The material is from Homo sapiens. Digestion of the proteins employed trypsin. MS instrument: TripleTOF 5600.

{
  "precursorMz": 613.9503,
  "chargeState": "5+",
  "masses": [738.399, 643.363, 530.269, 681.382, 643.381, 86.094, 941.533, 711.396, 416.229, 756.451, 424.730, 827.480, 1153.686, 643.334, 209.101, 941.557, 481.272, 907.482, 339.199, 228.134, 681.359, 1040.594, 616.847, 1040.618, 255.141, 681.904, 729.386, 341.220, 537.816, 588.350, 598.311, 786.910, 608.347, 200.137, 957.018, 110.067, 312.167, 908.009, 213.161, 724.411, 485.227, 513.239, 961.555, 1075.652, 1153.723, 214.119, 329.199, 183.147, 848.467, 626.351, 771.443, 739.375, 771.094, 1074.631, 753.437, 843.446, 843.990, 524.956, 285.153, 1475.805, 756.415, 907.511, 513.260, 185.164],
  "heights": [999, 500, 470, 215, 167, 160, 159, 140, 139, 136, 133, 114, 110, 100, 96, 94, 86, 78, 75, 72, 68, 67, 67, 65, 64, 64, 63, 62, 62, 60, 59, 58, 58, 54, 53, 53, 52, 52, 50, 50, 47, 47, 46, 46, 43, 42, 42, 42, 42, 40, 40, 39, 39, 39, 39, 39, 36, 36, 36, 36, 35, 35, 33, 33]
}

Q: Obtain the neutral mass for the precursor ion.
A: Taking the proton mass 1.00728 off the m/z and then multiplying by 5 gives 3064.715 Da.

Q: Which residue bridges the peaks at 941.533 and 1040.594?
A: The separation is 99.061, consistent with valine (V) at residue mass 99.068.

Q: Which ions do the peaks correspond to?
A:
m/z 329.199: y3
m/z 416.229: y4
m/z 530.269: y5
m/z 643.363: y6
m/z 756.451: y7
m/z 827.480: y8
m/z 941.533: y9
m/z 1040.594: y10
m/z 1153.686: y11
m/z 209.101: b2
m/z 485.227: b4
m/z 598.311: b5
m/z 711.396: b6
m/z 424.730: b7 2+
m/z 481.272: b8 2+
m/z 1074.631: b9
m/z 537.816: b9 2+
m/z 616.847: b11 2+
m/z 681.359: b12 2+
m/z 1475.805: b13
m/z 738.399: b13 2+
m/z 786.910: b14 2+
m/z 524.956: b14 3+
m/z 843.446: b15 2+
m/z 907.482: b16 2+
m/z 957.018: b17 2+
m/z 255.141: y2-NH3
m/z 312.167: y3-NH3
m/z 513.239: y5-NH3
m/z 681.904: y13-H2O 2+
m/z 843.990: y16-H2O 2+
m/z 729.386: b13-H2O 2+
m/z 213.161: internal VL
m/z 214.119: internal VN
m/z 341.220: internal LQV
m/z 86.094: imm. L/I

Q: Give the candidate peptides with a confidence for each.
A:
  HAFEIIHLLTGENPLQVLVNAIINSGPR: firm

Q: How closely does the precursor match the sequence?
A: The mass error is +10.7 ppm, as the calculated m/z is 613.9437.

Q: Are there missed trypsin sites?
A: Missed cleavages: none.

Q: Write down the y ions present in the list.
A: y3, y4, y5, y6, y7, y8, y9, y10 and y11.